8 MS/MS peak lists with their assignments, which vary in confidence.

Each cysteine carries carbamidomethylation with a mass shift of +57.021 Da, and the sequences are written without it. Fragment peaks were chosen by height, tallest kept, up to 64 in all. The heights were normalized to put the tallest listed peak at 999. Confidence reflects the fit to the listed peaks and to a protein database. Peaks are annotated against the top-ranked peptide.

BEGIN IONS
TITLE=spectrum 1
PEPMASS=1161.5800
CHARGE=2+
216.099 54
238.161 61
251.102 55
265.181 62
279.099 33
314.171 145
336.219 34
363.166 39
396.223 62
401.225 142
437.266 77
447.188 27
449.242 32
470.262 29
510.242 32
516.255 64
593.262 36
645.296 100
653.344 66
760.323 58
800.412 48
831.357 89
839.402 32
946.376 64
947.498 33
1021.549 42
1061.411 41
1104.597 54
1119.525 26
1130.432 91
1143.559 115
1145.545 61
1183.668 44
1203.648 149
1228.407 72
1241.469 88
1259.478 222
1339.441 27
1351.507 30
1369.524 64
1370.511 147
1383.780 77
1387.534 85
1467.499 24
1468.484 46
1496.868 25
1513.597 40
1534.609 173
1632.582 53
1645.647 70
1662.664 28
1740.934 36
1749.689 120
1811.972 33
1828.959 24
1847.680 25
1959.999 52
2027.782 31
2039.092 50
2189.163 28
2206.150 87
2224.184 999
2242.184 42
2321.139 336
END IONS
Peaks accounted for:
265.18  y(2) +NK[Label:2H(4)]
396.22  y(3) +M
1119.53  y(9)
1203.65  b(11)
1021.55  y(9)-H3PO4
1183.67  y(10)-H3PO4
1383.78  y(12)-H3PO4
1496.87  y(13)-H3PO4
1740.93  y(15)-H3PO4
1811.97  y(16)-H3PO4
2039.09  y(18)-H3PO4
1828.96  b(17)-H3PO4
1960.00  b(18)-H3PO4
Peptide matches:
1. GQLNADEISLR[Label:13C(6)]PAQS[Phospho]FLMNK[Label:2H(4)]: probable, 90%
Precursor mass error: -1.3 ppm
Intensity explained: 13%
Taxon: Homo sapiens

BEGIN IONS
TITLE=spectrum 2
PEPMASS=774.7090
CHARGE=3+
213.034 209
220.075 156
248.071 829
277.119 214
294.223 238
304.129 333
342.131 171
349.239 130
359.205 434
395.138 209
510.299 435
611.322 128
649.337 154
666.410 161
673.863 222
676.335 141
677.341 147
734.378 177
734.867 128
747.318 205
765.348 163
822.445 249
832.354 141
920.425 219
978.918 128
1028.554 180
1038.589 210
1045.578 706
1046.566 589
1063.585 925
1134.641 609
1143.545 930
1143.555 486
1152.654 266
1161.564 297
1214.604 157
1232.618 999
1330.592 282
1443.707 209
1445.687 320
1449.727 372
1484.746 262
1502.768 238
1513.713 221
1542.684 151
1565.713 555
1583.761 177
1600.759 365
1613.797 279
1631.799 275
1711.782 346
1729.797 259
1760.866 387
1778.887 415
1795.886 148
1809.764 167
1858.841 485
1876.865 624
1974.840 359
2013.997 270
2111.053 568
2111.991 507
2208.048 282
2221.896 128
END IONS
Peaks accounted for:
349.24  y(3) +PTK[Label:2H(4)]
2111.99  y(18)
1038.59  y(9)-H3PO4
1232.62  y(10)-NH3
2014.00  y(18)-H3PO4
2111.05  y(19)-H3PO4
978.92  b(17)-NH3(2+)
1161.56  precursor(2+)
Peptide matches:
1. IPSTENSSQEISVEER[Label:13C(6)]T[Phospho]PTK[Label:2H(4)]: possible, 40%
2. IPSTENSSQEIS[Phospho]VEER[Label:13C(6)]TPTK[Label:2H(4)]: unlikely, 15%
3. none of these: possible, 45%
The fragments leave the site open.

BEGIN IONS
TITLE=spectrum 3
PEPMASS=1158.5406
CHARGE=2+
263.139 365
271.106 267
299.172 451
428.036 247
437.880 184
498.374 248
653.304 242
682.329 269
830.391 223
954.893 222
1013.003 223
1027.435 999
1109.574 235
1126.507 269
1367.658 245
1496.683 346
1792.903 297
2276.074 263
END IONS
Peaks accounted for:
653.30  y(6)
1027.44  y(9) +NEM
1126.51  y(10) +V
1367.66  y(12) +QL
1496.68  y(13) +E
299.17  b(3) +NAI
Peptide matches:
1. NAIQLS[Phospho]IEQLVNEMASDDNK[Label:2H(4)]: probable, 90%
Precursor mass error: +0.5 ppm
Intensity explained: 46%
Taxon: Homo sapiens

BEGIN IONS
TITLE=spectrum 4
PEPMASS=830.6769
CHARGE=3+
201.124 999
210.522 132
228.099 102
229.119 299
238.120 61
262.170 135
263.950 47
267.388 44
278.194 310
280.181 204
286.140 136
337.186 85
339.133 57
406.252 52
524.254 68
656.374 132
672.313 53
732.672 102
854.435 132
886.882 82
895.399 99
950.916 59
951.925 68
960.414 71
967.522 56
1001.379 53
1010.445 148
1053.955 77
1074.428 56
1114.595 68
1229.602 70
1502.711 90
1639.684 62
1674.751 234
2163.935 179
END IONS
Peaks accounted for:
280.18  y(2) +EK[Label:2H(4)]
524.25  y(4) +ED
656.37  y(5) +K[Label:2H(4)]
886.88  y(15)(2+)
229.12  b(2) +DL
286.14  b(3) +G
262.17  y(2)-H2O
854.44  y(7)-H3PO4
967.52  y(8)-H3PO4
1114.60  y(9)-H3PO4
1229.60  y(10)-H3PO4
1502.71  y(13)-H3PO4
1674.75  y(15)-H3PO4
895.40  y(16)-H3PO4(2+)
1010.45  y(18)-H3PO4(2+)
1053.96  y(19)-H3PO4(2+)
2163.94  y(20)-H3PO4
201.12  a(2)
Peptide matches:
1. DLGSTEDGDGTDDFLT[Phospho]DK[Label:2H(4)]EDEK[Label:2H(4)]: confident, 99%
Precursor mass error: -0.2 ppm
Intensity explained: 69%
Taxon: Homo sapiens

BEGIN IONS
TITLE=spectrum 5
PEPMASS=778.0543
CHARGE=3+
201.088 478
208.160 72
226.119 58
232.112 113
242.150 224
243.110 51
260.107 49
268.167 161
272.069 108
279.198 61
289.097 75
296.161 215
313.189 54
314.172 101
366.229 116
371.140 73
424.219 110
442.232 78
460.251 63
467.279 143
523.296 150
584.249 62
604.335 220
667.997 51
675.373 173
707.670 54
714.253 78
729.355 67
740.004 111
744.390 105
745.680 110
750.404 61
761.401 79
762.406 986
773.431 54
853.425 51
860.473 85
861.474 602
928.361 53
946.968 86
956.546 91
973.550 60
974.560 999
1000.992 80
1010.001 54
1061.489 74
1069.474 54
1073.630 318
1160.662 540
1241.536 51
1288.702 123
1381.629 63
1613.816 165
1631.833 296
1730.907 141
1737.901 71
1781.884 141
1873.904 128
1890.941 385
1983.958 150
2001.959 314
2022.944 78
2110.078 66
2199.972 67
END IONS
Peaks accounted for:
208.16  y(2) +GK[Label:2H(4)]
279.20  y(3) +A
366.23  y(4) +S
467.28  y(5) +T
604.34  y(6) +H
675.37  y(7) +A
762.41  y(8) +S
861.47  y(9) +V
974.56  y(10) +L
1073.63  y(11) +V
1160.66  y(12) +S
1631.83  y(16)
1730.91  y(17) +V
1890.94  y(18) +C
1010.00  y(19)(2+) +Q
201.09  b(2) +EA
314.17  b(3) +I
442.23  b(4) +Q
744.39  y(8)-H2O
956.55  y(10)-H2O
1613.82  y(16)-H2O
1873.90  y(18)-NH3
2001.96  y(19)-NH3
1000.99  y(19)-H2O(2+)
296.16  b(3)-H2O
424.22  b(4)-H2O
584.25  b(5)-H2O
1241.54  b(11)-H2O
232.11  internal CV-CO
242.15  internal IQ
243.11  internal NQ
260.11  internal CV
289.10  internal QC
313.19  internal AIQ
Peptide matches:
1. EAIQCVDNNQSVLVSAHTSAGK[Label:2H(4)]: confident, 99%
Precursor mass error: -0.7 ppm
Intensity explained: 75%
Taxon: Homo sapiens

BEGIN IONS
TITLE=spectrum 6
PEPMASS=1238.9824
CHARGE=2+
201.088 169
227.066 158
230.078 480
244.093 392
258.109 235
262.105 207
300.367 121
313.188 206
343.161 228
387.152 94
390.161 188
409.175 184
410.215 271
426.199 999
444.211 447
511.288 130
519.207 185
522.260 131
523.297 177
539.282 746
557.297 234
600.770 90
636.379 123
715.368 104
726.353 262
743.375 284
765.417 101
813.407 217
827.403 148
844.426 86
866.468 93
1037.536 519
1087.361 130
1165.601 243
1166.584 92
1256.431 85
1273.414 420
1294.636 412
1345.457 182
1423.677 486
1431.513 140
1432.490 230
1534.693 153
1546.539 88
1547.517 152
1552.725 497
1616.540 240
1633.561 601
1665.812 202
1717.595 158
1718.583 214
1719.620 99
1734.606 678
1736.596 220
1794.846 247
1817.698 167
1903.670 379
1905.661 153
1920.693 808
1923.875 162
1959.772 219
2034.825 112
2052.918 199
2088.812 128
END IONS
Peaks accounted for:
262.11  y(2) +EN
390.16  y(4) +GA
519.21  y(5) +E
1087.36  y(10)
1273.41  y(12) +GE
1431.51  y(14) +SA
1546.54  y(15) +D
1633.56  y(16) +S
1734.61  y(17) +T
1920.69  y(18) +W
230.08  b(2) +DN
343.16  b(3) +L
444.21  b(4) +T
557.30  b(5) +L
743.38  b(6) +W
844.43  b(7) +T
244.09  y(2)-H2O
1616.54  y(16)-NH3
1717.60  y(17)-NH3
1903.67  y(18)-NH3
426.20  b(4)-H2O
539.28  b(5)-H2O
726.35  b(6)-NH3
827.40  b(7)-NH3
201.09  internal AE
258.11  internal AGE
387.15  internal DAAE
Peptide matches:
1. DNLTLWTSDSAGEECDAAEGAEN, carrying a sodium ion in place of a proton (+21.982 Da) at an undetermined site: probable, 90%
Taxon: Homo sapiens

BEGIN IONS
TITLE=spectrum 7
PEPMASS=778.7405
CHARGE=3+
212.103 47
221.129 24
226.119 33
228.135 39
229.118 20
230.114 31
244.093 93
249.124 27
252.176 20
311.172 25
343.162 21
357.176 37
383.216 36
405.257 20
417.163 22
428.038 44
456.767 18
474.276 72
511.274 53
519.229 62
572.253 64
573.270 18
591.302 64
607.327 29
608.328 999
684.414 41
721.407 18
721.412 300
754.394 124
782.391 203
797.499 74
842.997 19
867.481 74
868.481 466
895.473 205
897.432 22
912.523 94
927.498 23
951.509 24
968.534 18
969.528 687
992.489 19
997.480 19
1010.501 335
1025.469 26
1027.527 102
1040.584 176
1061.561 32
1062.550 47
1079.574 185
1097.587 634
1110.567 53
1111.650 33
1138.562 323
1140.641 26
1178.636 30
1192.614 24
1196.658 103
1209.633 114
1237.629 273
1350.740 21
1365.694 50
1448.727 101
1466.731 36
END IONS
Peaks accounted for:
252.18  y(2) +AR[Label:13C(6)]
383.22  y(3) +M
511.27  y(4) +Q
608.33  y(5) +P
721.41  y(6) +L
868.48  y(7) +F
969.53  y(8) +T
1097.59  y(9) +Q
1196.66  y(10) +V
405.26  b(3) +IER[Label:13C(6)]
572.25  b(4) +S[Phospho]
782.39  b(6) +PL
895.47  b(7) +L
1010.50  b(8) +D
1138.56  b(9) +Q
1237.63  b(10) +V
1365.69  b(11) +Q
1466.73  b(12) +T
591.30  y(5)-NH3
951.51  y(8)-H2O
1079.57  y(9)-H2O
1178.64  y(10)-H2O
474.28  b(4)-H3PO4
684.41  b(6)-H3PO4
797.50  b(7)-H3PO4
912.52  b(8)-H3PO4
992.49  b(8)-H2O
456.77  b(8)-H3PO4(2+)
1040.58  b(9)-H3PO4
1448.73  b(12)-H2O
754.39  a(6)
867.48  a(7)
1110.57  a(9)
1209.63  a(10)
212.10  internal QT-H2O
221.13  internal TF-CO
226.12  internal PQ
228.14  internal QV
229.12  internal LD
230.11  internal QT
244.09  internal DQ
249.12  internal TF
343.16  internal DQV
357.18  internal LDQ
Peptide matches:
1. IER[Label:13C(6)]S[Phospho]PLLDQVQTFLPQMAR[Label:13C(6)]: confident, 99%
Precursor mass error: -0.4 ppm
Intensity explained: 91%
Taxon: Homo sapiens

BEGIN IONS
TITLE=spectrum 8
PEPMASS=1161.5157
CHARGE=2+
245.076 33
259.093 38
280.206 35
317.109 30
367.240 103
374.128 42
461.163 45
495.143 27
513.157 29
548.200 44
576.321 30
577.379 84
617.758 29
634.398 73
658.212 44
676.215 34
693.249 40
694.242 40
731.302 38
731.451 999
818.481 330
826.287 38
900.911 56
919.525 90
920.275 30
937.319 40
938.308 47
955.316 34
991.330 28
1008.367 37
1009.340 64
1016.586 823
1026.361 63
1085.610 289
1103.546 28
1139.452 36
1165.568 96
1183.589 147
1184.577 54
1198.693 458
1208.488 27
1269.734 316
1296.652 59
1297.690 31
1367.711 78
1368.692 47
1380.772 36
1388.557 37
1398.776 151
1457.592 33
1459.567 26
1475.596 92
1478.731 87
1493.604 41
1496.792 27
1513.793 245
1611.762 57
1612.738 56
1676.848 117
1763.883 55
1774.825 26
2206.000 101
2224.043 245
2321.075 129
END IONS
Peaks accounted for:
280.21  y(2) +VR[Label:13C(6)]
367.24  y(3) +S
577.38  y(5) +PL
634.40  y(6) +G
731.45  y(7) +P
818.48  y(8) +S
919.53  y(9) +T
1016.59  y(10) +P
1183.59  y(11) +S[Phospho]
1296.65  y(12) +L
1367.71  y(13) +A
1611.76  y(15) +DE
1774.83  y(16) +Y
374.13  b(4)
461.16  b(5) +S
548.20  b(6) +S
826.29  b(8) +YD
955.32  b(9) +E
1026.36  b(10) +A
1139.45  b(11) +L
1085.61  y(11)-H3PO4
1165.57  y(11)-H2O
1198.69  y(12)-H3PO4
1269.73  y(13)-H3PO4
1398.78  y(14)-H3PO4
1478.73  y(14)-H2O
1513.79  y(15)-H3PO4
1676.85  y(16)-H3PO4
1763.88  y(17)-H3PO4
693.25  b(7)-H2O
694.24  b(7)-NH3
937.32  b(9)-H2O
938.31  b(9)-NH3
1008.37  b(10)-H2O
1009.34  b(10)-NH3
1208.49  b(12)-H3PO4
1493.60  b(15)-H3PO4
245.08  internal DE
317.11  internal SDN
Peptide matches:
1. GSDNSSYDEALS[Phospho]PTSPGPLSVR[Label:13C(6)]: confident, 99%
Precursor mass error: +0.5 ppm
Intensity explained: 80%
Taxon: Homo sapiens

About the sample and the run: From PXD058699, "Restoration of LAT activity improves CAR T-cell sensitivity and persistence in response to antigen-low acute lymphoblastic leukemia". Species: Homo sapiens. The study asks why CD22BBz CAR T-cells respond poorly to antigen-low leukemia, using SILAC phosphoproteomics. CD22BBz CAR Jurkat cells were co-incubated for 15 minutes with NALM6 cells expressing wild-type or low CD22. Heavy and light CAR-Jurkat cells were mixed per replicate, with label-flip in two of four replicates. SDS/TCEP lysis, SP3 digestion with Lys-C/trypsin, TiO2 then Fe-NTA phosphopeptide enrichment, high-pH C18 fractionation into 12 concatenated fractions; SILAC (light/medium/heavy) analysed on Q Exactive HF-X. Digest: trypsin. The mass spectrometer used for acquisition was Q Exactive HF-X. Where isotope peaks gave a fragment's charge, it was converted to its singly charged m/z.